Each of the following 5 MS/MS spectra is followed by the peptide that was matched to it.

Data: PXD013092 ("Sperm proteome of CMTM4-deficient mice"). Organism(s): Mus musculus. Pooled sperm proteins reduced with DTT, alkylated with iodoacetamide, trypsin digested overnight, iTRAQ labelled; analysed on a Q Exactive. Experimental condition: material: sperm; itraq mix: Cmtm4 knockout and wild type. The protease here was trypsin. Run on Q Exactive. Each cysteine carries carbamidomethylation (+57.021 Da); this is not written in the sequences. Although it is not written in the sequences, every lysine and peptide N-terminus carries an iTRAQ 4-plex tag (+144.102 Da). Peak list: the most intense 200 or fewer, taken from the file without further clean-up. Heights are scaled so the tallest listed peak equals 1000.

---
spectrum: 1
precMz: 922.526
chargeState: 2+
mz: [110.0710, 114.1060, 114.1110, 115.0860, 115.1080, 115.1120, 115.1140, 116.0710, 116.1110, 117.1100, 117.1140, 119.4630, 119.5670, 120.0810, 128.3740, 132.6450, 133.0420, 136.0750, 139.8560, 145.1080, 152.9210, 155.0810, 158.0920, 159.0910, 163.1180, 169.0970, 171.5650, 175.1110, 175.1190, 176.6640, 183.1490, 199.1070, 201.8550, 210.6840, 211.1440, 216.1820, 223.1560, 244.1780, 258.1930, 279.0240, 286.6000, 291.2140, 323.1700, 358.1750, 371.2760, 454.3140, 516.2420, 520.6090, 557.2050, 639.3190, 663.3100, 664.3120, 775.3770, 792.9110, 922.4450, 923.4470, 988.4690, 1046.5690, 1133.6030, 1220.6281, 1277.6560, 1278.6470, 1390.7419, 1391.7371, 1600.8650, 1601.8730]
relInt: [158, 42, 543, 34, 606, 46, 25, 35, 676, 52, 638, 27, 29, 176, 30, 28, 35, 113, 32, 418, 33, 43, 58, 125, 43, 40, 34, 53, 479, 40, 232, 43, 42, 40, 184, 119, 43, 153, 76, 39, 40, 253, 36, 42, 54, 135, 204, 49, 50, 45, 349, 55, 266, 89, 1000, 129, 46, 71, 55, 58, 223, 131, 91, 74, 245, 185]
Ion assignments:
y1 175.1190
y9 1046.5690
y10 1133.6030
y11 1220.6281
y12 1277.6560
y12++ 639.3190
y13 1390.7419
y15 1600.8650
b1 244.1780
b3 454.3140
y1-NH3 158.0920
a1 216.1820
C(cam) immonium 133.0420
cleaved tag 145.1080
reporter ion 114.1060
reporter ion 114.1110
reporter ion 115.1080
reporter ion 115.1120
reporter ion 115.1140
reporter ion 116.1110
reporter ion 117.1100
reporter ion 117.1140
y13 iso1 1391.7371
y15 iso1 1601.8730
First choice: VPLLGSSTACIVVLDR
Certainty: 90%
Close rivals: none close

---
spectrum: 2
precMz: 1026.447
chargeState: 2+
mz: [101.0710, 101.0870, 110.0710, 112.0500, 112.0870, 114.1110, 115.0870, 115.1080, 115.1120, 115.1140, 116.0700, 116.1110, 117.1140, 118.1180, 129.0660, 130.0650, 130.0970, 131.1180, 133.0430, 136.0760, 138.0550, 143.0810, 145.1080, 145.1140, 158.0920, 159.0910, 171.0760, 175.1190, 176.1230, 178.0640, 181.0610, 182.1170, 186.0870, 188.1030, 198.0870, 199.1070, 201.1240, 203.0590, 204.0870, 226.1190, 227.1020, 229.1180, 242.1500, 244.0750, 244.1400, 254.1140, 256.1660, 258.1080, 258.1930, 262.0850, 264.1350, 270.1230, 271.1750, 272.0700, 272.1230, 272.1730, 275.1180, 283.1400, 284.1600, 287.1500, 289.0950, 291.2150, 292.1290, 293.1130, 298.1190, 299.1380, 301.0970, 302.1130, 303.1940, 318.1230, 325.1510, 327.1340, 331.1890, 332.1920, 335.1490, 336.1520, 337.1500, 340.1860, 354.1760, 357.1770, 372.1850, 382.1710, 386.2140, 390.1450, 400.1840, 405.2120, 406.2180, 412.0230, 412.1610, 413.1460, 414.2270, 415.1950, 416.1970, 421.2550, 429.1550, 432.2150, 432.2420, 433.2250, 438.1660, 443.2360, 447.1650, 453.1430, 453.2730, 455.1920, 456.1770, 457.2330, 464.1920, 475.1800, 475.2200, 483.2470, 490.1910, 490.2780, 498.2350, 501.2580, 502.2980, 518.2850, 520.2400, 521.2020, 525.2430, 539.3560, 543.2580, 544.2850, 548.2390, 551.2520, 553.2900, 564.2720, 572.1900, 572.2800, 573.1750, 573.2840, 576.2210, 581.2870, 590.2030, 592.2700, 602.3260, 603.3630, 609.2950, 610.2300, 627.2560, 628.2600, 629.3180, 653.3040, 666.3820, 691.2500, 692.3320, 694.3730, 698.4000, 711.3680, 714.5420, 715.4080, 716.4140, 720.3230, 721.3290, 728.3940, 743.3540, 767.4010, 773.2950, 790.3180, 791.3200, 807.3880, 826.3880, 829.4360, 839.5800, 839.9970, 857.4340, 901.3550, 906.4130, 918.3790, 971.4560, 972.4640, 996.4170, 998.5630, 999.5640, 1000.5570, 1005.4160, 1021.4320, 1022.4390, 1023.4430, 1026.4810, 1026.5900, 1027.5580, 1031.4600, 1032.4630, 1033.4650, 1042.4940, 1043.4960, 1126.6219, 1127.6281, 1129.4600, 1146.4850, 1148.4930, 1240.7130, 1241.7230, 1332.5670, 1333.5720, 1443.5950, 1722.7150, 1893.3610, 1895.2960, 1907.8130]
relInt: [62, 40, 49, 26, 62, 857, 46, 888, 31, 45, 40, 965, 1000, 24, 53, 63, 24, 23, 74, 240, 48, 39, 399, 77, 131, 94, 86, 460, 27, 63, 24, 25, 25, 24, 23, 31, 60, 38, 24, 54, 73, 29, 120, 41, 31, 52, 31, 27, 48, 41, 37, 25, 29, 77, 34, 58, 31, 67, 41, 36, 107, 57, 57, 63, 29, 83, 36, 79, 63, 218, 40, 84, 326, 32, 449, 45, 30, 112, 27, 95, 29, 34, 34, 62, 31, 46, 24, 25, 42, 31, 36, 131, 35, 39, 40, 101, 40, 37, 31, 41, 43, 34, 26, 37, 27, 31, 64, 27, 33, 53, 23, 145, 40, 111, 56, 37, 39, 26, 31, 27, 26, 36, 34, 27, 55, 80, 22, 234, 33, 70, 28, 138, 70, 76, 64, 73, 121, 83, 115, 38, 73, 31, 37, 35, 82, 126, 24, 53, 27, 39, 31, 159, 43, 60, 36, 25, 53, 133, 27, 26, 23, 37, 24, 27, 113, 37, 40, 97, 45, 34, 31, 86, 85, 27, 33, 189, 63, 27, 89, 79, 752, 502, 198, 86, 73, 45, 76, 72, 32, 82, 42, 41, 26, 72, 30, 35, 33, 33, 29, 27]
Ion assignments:
y1 175.1190
y2 335.1490
y3 464.1920
y4 627.2560
y5 790.3180
y6 918.3790
y7 1031.4600
y8 1146.4850
y9 1332.5670
b1 331.1890
b3 592.2700
b4 720.3230
b5 906.4130
b6 1021.4320
y1-NH3 158.0920
y2-NH3 318.1230
y3-NH3 447.1650
y4-NH3 610.2300
y5-NH3 773.2950
y6-NH3 901.3550
y8-NH3 1129.4600
y10-NH3 1443.5950
b2-H2O 414.2270
a1 303.1940
a3 564.2720
a4 692.3320
internal-DL-CO 201.1240
internal-DL 229.1180
internal-LQ 242.1500
internal-TC-H2O 244.0750
internal-TC 262.0850
internal-QY-CO 264.1350
internal-CQ 289.0950
internal-QY 292.1290
internal-YE 293.1130
internal-YY-CO 299.1380
internal-WD 302.1130
internal-YY 327.1340
internal-DLQ 357.1770
internal-TCQ 390.1450
internal-LQY 405.2120
internal-WDL 415.1950
internal-YYE-H2O 438.1660
internal-YEC 453.1430
internal-QYY 455.1920
internal-YYE 456.1770
internal-DLQY 520.2400
internal-QWDL 543.2580
internal-TCQW 576.2210
internal-CQWD 590.2030
Q immonium 101.0710
R-NH3 immonium 112.0870
C(cam) immonium 133.0430
Y immonium 136.0760
W immonium 159.0910
cleaved tag 145.1080
reporter ion 114.1110
reporter ion 115.1080
reporter ion 115.1120
reporter ion 115.1140
reporter ion 116.1110
reporter ion 117.1140
reporter ion iso1 118.1180
y1 iso1 176.1230
b1 iso1 332.1920
y2 iso1 336.1520
internal-LQY iso1 406.2180
internal-WDL iso1 416.1970
y4 iso1 628.2600
b4 iso1 721.3290
y5 iso1 791.3200
b6 iso1 1022.4390
b6 iso2 1023.4430
y7 iso1 1032.4630
y7 iso2 1033.4650
y9 iso1 1333.5720
First choice: WTCQWDLQYYECR
Certainty: 99%
Close rivals: none close

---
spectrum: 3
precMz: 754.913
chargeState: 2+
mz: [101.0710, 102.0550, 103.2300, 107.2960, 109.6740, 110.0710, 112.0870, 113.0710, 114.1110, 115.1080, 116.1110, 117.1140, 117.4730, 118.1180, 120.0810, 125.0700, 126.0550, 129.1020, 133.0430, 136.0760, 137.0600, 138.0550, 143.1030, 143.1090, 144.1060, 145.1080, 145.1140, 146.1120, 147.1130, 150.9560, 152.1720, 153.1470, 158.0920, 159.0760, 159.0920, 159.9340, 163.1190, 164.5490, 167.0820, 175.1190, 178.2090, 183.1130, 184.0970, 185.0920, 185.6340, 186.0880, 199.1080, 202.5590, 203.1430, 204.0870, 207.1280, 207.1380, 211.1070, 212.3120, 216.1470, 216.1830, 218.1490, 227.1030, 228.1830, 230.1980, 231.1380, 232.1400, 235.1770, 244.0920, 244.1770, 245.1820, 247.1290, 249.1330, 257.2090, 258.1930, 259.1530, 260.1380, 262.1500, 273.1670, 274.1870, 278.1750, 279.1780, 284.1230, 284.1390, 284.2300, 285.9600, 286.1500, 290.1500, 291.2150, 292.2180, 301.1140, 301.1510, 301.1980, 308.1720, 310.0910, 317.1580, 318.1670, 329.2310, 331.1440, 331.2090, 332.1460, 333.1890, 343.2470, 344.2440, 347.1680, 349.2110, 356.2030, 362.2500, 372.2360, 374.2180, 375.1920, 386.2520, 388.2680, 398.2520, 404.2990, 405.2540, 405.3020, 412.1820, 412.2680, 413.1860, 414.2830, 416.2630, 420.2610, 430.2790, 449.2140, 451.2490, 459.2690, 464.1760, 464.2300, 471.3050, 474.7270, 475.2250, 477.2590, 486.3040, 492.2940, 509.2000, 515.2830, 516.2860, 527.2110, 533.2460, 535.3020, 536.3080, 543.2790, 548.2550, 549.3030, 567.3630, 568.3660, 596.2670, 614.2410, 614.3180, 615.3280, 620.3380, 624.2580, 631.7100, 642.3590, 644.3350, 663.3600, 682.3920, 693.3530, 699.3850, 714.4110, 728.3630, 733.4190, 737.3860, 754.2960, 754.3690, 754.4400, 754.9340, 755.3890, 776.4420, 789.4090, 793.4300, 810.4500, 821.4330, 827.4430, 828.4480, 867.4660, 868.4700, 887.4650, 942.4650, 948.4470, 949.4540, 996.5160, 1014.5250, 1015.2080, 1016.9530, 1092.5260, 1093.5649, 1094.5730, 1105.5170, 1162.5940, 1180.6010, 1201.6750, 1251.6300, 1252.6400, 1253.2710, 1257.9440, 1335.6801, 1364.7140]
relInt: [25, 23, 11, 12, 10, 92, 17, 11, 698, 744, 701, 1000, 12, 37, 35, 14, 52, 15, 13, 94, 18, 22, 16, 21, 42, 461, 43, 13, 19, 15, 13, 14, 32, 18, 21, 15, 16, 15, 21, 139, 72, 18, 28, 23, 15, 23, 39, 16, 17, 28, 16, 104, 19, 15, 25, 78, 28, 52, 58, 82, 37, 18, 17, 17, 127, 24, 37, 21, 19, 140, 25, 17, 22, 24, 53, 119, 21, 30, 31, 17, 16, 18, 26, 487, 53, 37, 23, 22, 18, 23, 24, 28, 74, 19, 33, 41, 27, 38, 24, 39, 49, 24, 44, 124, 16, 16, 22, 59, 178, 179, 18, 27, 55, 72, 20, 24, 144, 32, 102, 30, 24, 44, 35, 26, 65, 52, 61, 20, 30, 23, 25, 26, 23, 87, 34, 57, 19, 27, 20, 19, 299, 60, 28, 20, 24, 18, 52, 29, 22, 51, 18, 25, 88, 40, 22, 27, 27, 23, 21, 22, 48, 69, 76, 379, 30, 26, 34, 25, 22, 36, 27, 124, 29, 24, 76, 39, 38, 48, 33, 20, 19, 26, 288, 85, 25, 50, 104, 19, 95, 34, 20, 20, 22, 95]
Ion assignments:
y1 291.2150
y2 404.2990
y3 567.3630
y4 682.3920
y5 810.4500
y6 867.4660
y7 996.5160
y8 1093.5649
y9 1180.6010
y10 1251.6300
b1 258.1930
b2 329.2310
b3 416.2630
b5 642.3590
b6 699.3850
b7 827.4430
b8 942.4650
b9 1105.5170
y1-NH3 274.1870
y5-NH3 793.4300
y9-H2O 1162.5940
b3-H2O 398.2520
a1 230.1980
a3 388.2680
internal-GQ-CO 158.0920
internal-AS 159.0760
internal-SP-H2O 167.0820
internal-SP 185.0920
internal-GQ 186.0880
internal-PE-CO 199.1080
internal-PE 227.1030
internal-QD 244.0920
internal-PEG 284.1230
internal-GQD 301.1140
internal-PEGQ 412.1820
internal-GQDY 464.1760
internal-PEGQD 527.2110
Q immonium 101.0710
E immonium 102.0550
Y immonium 136.0760
cleaved tag 145.1080
reporter ion 114.1110
reporter ion 115.1080
reporter ion 116.1110
reporter ion 117.1140
reporter ion iso1 118.1180
cleaved tag iso1 146.1120
y1 iso1 292.2180
y2 iso1 405.3020
internal-PEGQ iso1 413.1860
y3 iso1 568.3660
b7 iso1 828.4480
y6 iso1 868.4700
y8 iso1 1094.5730
y10 iso1 1252.6400
First choice: IASPEGQDYLK
Certainty: 99%
Close rivals: none close

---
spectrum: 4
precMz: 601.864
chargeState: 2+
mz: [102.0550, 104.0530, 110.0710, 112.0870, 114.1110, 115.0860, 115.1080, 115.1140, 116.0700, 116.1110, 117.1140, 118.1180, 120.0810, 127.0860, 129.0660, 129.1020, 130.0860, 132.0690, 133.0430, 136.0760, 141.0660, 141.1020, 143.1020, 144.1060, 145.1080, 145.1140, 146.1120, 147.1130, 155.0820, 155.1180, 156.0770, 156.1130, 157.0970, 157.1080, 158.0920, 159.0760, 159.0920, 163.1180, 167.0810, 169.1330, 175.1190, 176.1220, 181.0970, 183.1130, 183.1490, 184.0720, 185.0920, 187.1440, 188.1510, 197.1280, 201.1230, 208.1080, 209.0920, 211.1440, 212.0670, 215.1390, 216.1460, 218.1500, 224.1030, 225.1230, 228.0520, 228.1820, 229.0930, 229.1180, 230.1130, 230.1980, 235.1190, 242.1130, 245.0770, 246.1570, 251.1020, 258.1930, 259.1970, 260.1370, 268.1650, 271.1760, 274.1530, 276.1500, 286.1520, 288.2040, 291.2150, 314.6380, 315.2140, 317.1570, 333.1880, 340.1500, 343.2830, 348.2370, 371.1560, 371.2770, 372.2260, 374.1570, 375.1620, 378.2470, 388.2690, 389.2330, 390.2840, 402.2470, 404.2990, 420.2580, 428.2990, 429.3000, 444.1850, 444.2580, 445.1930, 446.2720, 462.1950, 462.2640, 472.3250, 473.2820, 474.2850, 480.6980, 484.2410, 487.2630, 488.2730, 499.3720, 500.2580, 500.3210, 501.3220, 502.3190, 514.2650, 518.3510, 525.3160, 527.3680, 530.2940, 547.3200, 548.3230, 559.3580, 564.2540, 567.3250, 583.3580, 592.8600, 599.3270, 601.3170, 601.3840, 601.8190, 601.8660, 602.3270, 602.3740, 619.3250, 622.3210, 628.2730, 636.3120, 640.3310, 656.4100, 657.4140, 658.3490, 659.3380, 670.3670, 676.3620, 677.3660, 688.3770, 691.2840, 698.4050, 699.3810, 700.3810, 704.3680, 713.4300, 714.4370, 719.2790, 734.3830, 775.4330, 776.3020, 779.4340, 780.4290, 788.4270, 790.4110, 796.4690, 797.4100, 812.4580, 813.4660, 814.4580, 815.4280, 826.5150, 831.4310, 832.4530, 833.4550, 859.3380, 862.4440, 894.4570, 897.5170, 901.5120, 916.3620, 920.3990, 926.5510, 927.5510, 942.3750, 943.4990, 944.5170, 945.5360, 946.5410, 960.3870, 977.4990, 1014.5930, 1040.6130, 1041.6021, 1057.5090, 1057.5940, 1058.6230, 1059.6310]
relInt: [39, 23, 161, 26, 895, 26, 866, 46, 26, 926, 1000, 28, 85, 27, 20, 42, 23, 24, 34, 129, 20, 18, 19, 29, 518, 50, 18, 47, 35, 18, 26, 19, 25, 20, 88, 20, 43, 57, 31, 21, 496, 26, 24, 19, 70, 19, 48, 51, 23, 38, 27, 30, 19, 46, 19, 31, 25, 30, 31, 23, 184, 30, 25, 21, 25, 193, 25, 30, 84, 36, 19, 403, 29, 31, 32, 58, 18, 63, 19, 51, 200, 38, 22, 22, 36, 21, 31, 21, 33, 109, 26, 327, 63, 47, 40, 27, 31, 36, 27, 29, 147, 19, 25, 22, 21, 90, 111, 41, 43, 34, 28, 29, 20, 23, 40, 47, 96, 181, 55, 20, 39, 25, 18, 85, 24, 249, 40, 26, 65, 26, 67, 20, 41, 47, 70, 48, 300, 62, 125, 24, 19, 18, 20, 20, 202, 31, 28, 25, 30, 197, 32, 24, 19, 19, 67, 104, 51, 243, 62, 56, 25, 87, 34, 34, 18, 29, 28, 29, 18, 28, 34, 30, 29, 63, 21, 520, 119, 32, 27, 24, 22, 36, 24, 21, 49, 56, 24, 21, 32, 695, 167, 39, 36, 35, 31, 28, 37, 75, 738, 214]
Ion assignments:
y1 175.1190
y2 288.2040
y5 547.3200
y6 676.3620
y7 775.4330
y8 832.4530
y9 945.5360
b1 258.1930
b2 371.2770
b3 428.2990
b4 527.3680
b5 656.4100
b6 713.4300
y1-H2O 157.1080
y1-NH3 158.0920
y2-NH3 271.1760
y3-NH3 372.2260
y5-NH3 530.2940
y6-H2O 658.3490
y6-NH3 659.3380
y8-NH3 815.4280
b7-H2O 796.4690
b8-H2O 897.5170
a1 230.1980
a2 343.2830
a4 499.3720
prec-H2O++ 592.8600
prec++ 601.8660
internal-GV-CO 129.1020
internal-GT-H2O 141.0660
internal-GV 157.0970
internal-GT 159.0760
internal-TL-CO 187.1440
internal-TL-H2O 197.1280
internal-VE-CO 201.1230
internal-TL 215.1390
internal-VE 229.1180
E immonium 102.0550
R-NH3 immonium 112.0870
cleaved tag 145.1080
reporter ion 114.1110
reporter ion 115.1080
reporter ion 115.1140
reporter ion 116.1110
reporter ion 117.1140
reporter ion iso1 118.1180
cleaved tag iso1 146.1120
y1 iso1 176.1220
b1 iso1 259.1970
b3 iso1 429.3000
y5 iso1 548.3230
b5 iso1 657.4140
y6 iso1 677.3660
b6 iso1 714.4370
y8 iso1 833.4550
y9 iso1 946.5410
First choice: LLGVEGTTLR
Certainty: 99%
Close rivals: none close

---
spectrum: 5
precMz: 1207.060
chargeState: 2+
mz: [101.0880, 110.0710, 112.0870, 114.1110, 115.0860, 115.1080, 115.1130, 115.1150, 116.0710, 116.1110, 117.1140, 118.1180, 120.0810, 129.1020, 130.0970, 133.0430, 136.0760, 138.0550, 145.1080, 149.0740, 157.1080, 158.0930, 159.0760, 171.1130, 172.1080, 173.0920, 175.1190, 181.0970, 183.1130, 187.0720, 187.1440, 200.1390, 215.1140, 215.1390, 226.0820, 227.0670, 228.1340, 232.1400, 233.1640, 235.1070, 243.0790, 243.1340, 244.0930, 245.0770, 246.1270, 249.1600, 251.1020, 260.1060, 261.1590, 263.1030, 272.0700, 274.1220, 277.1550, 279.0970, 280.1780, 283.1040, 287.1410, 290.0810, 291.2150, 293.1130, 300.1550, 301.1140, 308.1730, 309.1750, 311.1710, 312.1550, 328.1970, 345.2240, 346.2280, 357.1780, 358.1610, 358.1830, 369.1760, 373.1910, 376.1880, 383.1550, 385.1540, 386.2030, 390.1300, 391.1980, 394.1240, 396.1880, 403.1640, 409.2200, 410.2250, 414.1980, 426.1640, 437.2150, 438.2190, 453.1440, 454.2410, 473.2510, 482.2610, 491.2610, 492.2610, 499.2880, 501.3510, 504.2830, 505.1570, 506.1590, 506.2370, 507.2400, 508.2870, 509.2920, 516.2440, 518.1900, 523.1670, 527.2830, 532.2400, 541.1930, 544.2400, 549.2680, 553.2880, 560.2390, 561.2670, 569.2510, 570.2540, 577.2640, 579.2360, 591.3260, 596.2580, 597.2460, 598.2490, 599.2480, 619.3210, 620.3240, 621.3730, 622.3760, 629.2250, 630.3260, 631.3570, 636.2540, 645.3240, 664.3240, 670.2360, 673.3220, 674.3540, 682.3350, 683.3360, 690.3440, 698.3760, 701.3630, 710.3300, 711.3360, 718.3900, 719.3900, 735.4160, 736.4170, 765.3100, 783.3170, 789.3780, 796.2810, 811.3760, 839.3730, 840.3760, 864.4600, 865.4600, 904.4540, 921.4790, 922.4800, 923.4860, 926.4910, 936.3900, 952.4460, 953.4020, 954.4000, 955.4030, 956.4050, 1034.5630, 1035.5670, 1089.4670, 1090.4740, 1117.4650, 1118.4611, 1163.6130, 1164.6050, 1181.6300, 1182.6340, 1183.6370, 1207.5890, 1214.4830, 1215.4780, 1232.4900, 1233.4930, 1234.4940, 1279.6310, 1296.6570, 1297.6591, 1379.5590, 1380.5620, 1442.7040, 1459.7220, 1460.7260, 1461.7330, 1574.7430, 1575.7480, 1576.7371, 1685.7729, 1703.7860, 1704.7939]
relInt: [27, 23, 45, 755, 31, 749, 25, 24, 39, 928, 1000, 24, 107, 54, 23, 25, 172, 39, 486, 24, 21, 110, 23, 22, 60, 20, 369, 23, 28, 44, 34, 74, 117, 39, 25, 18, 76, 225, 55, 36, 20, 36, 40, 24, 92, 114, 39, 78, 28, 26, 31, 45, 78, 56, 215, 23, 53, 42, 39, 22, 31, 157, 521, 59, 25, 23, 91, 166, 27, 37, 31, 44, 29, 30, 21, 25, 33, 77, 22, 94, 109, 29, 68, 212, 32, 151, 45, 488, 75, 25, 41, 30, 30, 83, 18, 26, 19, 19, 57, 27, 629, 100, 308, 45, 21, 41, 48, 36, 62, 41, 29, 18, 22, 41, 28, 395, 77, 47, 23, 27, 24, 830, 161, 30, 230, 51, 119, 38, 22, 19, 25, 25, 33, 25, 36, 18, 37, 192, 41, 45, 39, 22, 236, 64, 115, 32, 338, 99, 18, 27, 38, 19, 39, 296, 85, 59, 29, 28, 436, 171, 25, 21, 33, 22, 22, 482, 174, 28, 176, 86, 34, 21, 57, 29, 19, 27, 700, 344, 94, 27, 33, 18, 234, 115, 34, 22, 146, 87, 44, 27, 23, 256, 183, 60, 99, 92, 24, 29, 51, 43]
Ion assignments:
y1 175.1190
y2 232.1400
y3 345.2240
y4 508.2870
y5 621.3730
y6 735.4160
y7 864.4600
y8 921.4790
y9 1034.5630
y10 1181.6300
y11 1296.6570
y12 1459.7220
y13 1574.7430
y14 1703.7860
b1 308.1730
b2 437.2150
b3 597.2460
b4 710.3300
b5 839.3730
b6 954.4000
b7 1117.4650
b8 1232.4900
b9 1379.5590
y1-H2O 157.1080
y1-NH3 158.0930
y2-NH3 215.1140
y3-NH3 328.1970
y4-NH3 491.2610
y6-NH3 718.3900
y8-NH3 904.4540
y10-H2O 1163.6130
y10-NH3 1164.6050
y11-NH3 1279.6310
y12-NH3 1442.7040
y14-H2O 1685.7729
b3-H2O 579.2360
b6-H2O 936.3900
b8-H2O 1214.4830
a1 280.1780
a2 409.2200
a3 569.2510
a4 682.3350
a5 811.3760
a7 1089.4670
internal-GE-CO 159.0760
internal-IG 171.1130
internal-GE 187.0720
internal-NI-CO 200.1390
internal-LE-CO 215.1390
internal-EN-H2O 226.0820
internal-ED-H2O 227.0670
internal-NI 228.1340
internal-FI-CO 233.1640
internal-DF-CO 235.1070
internal-LE 243.1340
internal-EN 244.0930
internal-ED 245.0770
internal-CL-CO 246.1270
internal-IY-CO 249.1600
internal-DY-CO 251.1020
internal-FI 261.1590
internal-DF 263.1030
internal-EC-H2O 272.0700
internal-CL 274.1220
internal-IY 277.1550
internal-DY 279.0970
internal-GEN-H2O 283.1040
internal-EC 290.0810
internal-IGE 300.1550
internal-GEN 301.1140
internal-ENI 357.1780
internal-LED 358.1610
internal-DFI 376.1880
internal-ECL-H2O 385.1540
internal-NIY 391.1980
internal-DYD 394.1240
internal-ECL 403.1640
internal-IGEN 414.1980
internal-YDF 426.1640
internal-NIYL 504.2830
internal-CLED 518.1900
internal-EDYD 523.1670
internal-DYDF 541.1930
R-NH3 immonium 112.0870
F immonium 120.0810
C(cam) immonium 133.0430
Y immonium 136.0760
cleaved tag 145.1080
reporter ion 114.1110
reporter ion 115.1080
reporter ion 115.1130
reporter ion 115.1150
reporter ion 116.1110
reporter ion 117.1140
reporter ion iso1 118.1180
b1 iso1 309.1750
y3 iso1 346.2280
a2 iso1 410.2250
b2 iso1 438.2190
y4-NH3 iso1 492.2610
y4 iso1 509.2920
a3 iso1 570.2540
b3 iso1 598.2490
b3 iso2 599.2480
y5 iso1 622.3760
a4 iso1 683.3360
b4 iso1 711.3360
y6-NH3 iso1 719.3900
y6 iso1 736.4170
b5 iso1 840.3760
y7 iso1 865.4600
y8 iso1 922.4800
y8 iso2 923.4860
b6 iso1 955.4030
b6 iso2 956.4050
y9 iso1 1035.5670
a7 iso1 1090.4740
b7 iso1 1118.4611
y10 iso1 1182.6340
y10 iso2 1183.6370
b8-H2O iso1 1215.4780
b8 iso1 1233.4930
b8 iso2 1234.4940
y11 iso1 1297.6591
b9 iso1 1380.5620
y12 iso1 1460.7260
y12 iso2 1461.7330
y13 iso1 1575.7480
y14 iso1 1704.7939
First choice: YECLEDYDFIGENIYLGR
Certainty: 99%
Close rivals: none close